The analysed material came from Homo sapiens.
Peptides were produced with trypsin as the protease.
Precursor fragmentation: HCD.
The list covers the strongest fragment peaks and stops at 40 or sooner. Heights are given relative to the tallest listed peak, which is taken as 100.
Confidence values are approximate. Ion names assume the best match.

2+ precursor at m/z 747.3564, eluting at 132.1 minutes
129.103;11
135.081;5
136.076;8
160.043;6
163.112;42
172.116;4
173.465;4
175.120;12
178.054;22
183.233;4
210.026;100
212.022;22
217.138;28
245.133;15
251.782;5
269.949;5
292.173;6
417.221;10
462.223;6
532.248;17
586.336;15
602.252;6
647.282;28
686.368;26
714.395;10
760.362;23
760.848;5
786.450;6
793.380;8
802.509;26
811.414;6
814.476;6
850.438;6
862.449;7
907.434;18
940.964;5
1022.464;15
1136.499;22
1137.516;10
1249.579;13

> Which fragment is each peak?
  175.12 y1
  417.22 y3
  532.25 y4
  647.28 y5
  760.36 y6
  907.43 y7
  1022.46 y8
  1136.50 y9
  1249.58 y10
  245.13 b2
  217.14 a2

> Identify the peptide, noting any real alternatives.
MLLNDFLN(+0.98)DQNR - 99%

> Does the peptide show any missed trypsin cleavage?
Missed sites: 0.

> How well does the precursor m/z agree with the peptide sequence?
m/z (calc) = 747.3563; error = +0.1 ppm.

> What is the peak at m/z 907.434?
That peak, m/z 907.434, is y7: the last 7 residues (FLNDQNR), charge 1+.

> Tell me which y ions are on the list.
y1, y3, y4, y5, y6, y7, y8, y9 and y10.